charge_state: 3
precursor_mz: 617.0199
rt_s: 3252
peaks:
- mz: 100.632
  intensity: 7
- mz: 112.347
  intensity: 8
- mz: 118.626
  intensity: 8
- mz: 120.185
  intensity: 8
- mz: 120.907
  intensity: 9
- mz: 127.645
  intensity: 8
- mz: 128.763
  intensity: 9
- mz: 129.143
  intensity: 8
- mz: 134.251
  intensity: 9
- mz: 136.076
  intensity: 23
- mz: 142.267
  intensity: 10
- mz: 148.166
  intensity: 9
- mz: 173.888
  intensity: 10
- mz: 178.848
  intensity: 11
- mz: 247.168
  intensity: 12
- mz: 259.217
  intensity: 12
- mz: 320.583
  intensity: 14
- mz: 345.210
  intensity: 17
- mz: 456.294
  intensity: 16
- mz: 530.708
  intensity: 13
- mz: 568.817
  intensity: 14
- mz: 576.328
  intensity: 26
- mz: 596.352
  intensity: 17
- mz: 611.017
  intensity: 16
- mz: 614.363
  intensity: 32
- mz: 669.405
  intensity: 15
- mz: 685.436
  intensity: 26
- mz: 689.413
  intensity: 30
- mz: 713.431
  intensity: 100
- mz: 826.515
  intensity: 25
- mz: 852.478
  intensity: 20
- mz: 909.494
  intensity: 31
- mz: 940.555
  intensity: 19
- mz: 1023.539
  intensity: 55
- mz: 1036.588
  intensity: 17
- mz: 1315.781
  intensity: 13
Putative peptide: SRLVGTVLNGYLC[Carbamidomethyl]LRK (0.99)
Mods: carbamidomethylation on C13
Calculated monoisotopic mass: 1848.0404 Da
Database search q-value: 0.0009
Precursor neutral mass: 1848.038 Da
Order not shown by the fragments: S1-V4, G5-T6, C13-K16
Peak identities:
136.076 Y immonium
345.210 y5++
456.294 b4+
568.817 y9++
576.328 y4+
596.352 b6-H2O+
611.017 precursor-H2O+++
614.363 b6+
685.436 a7+
689.413 y5+
713.431 b7+
826.515 b8+
852.478 y6+
909.494 y7+
940.555 b9+
1023.539 y8+

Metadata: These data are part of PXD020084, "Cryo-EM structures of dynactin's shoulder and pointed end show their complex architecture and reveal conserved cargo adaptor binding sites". The sample was sourced from Homo sapiens. Recorded for this sample: run type: fraction series; material: purified dynactin complex from brain; treatment: BS3 crosslinking; dose: 1.5 mM BS3; time: 2 hours crosslinking at 4 °C; extract: strong cation exchange crosslink enrichment; fraction: SCX fractions 20-21. Cleaved with trypsin. Instrument of acquisition: Orbitrap Fusion Lumos.